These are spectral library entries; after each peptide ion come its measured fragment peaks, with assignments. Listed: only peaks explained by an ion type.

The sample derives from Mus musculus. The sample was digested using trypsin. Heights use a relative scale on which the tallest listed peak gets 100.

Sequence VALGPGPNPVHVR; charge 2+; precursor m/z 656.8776
110.072 10 immonium H
143.118 17 a(2)
171.112 38 b(2)
175.119 26 y(1)
212.103 14 internal GPG
274.187 11 y(2)
325.185 7 internal LGPG
341.219 7 b(4)
366.177 9 internal PGPN
409.736 23 y(7)^2
411.247 14 y(3)
438.248 20 y(8)^2
486.772 100 y(9)^2
515.283 89 y(10)^2
571.823 23 y(11)^2
607.367 60 y(5)
647.869 8 precursor-H2O^2
818.465 45 y(7)
875.484 35 y(8)
972.538 66 y(9)
1029.558 55 y(10)
1142.646 10 y(11)
Estimated confidence: 0.99

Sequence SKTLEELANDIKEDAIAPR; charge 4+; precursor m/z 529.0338
175.119 100 y(1)
272.171 39 y(2)
343.208 70 y(3)
441.733 33 y(8)-NH3^2
450.253 25 y(8)^2
456.290 28 y(4)
506.793 20 y(9)^2
524.773 22 precursor-NH3^4
527.330 21 y(5)
656.846 57 y(12)^2
688.346 53 b(6)
771.405 51 y(7)
801.429 23 b(7)
899.492 43 y(8)
Estimated confidence: 0.99

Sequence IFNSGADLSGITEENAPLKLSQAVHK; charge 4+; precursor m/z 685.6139
102.055 16 immonium E
110.072 34 immonium H
120.081 63 immonium F
129.102 46 y(1)-H2O
130.086 13 y(1)-NH3
143.118 22 internal GI-CO
147.113 24 y(1)
171.112 11 internal GI
173.129 12 internal LS-CO
183.149 13 internal PL-CO
197.128 13 internal IT-H2O
201.123 14 internal LS
211.144 11 internal PL
215.139 41 internal IT
233.165 45 a(2)
261.159 26 b(2)
266.161 14 y(2)-H2O
284.172 32 y(2)
560.849 18 y(10)^2
590.288 13 b(6)
653.391 16 y(12)^2
669.369 19 y(6)
705.318 32 b(7)
717.905 34 y(13)^2
782.434 47 y(14)^2
800.398 15 b(8)-H2O
801.376 12 b(8)-NH3
824.440 14 y(15)-NH3^2
832.951 100 y(15)^2
889.496 13 y(16)^2
918.003 30 y(17)^2
961.521 33 y(18)^2
1120.685 29 y(10)
Estimated confidence: 0.99

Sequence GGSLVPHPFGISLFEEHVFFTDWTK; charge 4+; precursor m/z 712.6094
110.072 43 immonium H
115.050 9 b(2)
120.081 15 immonium F
129.102 8 y(1)-H2O
130.086 7 y(1)-NH3
147.113 12 y(1)
159.092 12 immonium W
173.128 27 internal SL-CO
174.087 5 a(3)
183.113 4 internal SL-H2O
184.072 8 b(3)-H2O
201.123 16 internal SL
202.082 17 b(3)
207.124 22 internal PH-CO
217.133 11 internal PF-CO
235.119 100 internal PH
245.128 6 internal PF
248.161 14 y(2)
287.171 11 a(4)
297.156 18 b(4)-H2O
315.166 10 b(4)
334.187 12 internal VPH
396.224 6 b(5)-H2O
415.234 7 internal PFGI
434.240 18 y(3)
549.268 6 y(4)
590.793 6 y(9)^2
650.315 8 y(5)
734.030 4 y(18)^3
779.714 7 y(19)^3
793.369 8 y(12)^2
797.382 11 y(6)
812.068 4 y(20)^3
893.428 10 y(14)^2
944.451 32 y(7)
978.482 10 y(16)^2
1043.519 15 y(8)
1052.015 7 y(17)^2
1100.544 39 y(18)^2
1180.575 8 y(9)
1309.620 5 y(10)
1438.665 5 y(11)
1585.730 6 y(12)
1785.861 4 y(14)
Estimated confidence: 0.99

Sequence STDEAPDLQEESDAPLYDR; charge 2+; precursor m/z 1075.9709
171.076 12 b(2)-H2O
175.119 38 y(1)
185.092 7 internal PD-CO
189.087 10 b(2)
201.086 9 internal EA
213.087 42 internal PD
217.082 15 internal TD
245.076 38 internal DE
284.124 8 internal APD
286.102 22 b(3)-H2O
290.145 20 y(2)
304.113 18 b(3)
316.113 51 internal DEA
326.169 23 internal PDL
405.160 11 a(4)
415.144 15 b(4)-H2O
417.161 8 internal TDEA
433.155 29 b(4)
453.212 21 y(3)
454.229 32 internal PDLQ
476.201 7 a(5)
486.182 18 b(5)-H2O
504.193 26 b(5)
583.273 15 internal PDLQE
663.345 90 y(5)
734.383 100 y(6)
815.376 8 y(14)-H2O^2
815.874 15 y(14)-H2O^2 iso1
824.380 37 y(14)^2
824.879 49 y(14)^2 iso1
829.360 9 b(8)
849.407 21 y(7)
859.894 8 y(15)^2
860.390 13 y(15)^2 iso1
936.442 44 y(8)
1065.481 43 y(9)
1176.520 7 y(10)-H2O
1194.521 57 y(10)
1304.578 7 y(11)-H2O
1322.588 44 y(11)
1435.665 22 y(12)
1550.695 10 y(13)
1647.745 83 y(14)
1648.751 93 y(14) iso1
Estimated confidence: 0.99